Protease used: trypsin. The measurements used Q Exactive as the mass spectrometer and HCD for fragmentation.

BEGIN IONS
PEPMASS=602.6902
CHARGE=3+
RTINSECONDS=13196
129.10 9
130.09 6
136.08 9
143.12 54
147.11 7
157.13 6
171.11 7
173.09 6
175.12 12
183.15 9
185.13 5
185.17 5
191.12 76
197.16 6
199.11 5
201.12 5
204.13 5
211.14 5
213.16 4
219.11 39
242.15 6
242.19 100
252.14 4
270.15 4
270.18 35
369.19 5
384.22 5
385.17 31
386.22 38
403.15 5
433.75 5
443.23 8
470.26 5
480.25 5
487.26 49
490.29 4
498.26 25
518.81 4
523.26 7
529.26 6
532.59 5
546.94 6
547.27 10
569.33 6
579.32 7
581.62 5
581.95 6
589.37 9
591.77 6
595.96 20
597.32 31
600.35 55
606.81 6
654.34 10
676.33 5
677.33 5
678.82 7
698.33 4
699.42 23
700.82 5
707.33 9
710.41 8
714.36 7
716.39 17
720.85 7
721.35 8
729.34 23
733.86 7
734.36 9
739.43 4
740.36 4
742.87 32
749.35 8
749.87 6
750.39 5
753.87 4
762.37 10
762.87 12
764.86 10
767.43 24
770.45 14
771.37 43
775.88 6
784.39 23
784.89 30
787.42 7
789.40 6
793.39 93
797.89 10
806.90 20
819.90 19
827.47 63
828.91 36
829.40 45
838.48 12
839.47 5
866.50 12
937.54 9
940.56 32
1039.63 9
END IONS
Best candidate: (cam)-LVPTADLVIGAVLTPGGR [0.60]
Fragment assignments: 143.12 (a1); 171.11 (b1); 175.12 (y1); 242.15 (int. IGA); 242.19 (a2); 252.14 (int. PTA-H2O); 270.15 (int. PTA); 270.18 (b2); 369.19 (y4-NH3); 385.17 (int. PTAD); 386.22 (y4); 487.26 (y5); 498.26 (int. PTADL); 597.32 (int. PTADLV); 600.35 (y6); 654.34 (b6); 699.42 (y7); 767.43 (b7); 770.45 (y8); 827.47 (y9); 866.50 (b8); 940.56 (y10); 1039.63 (y11)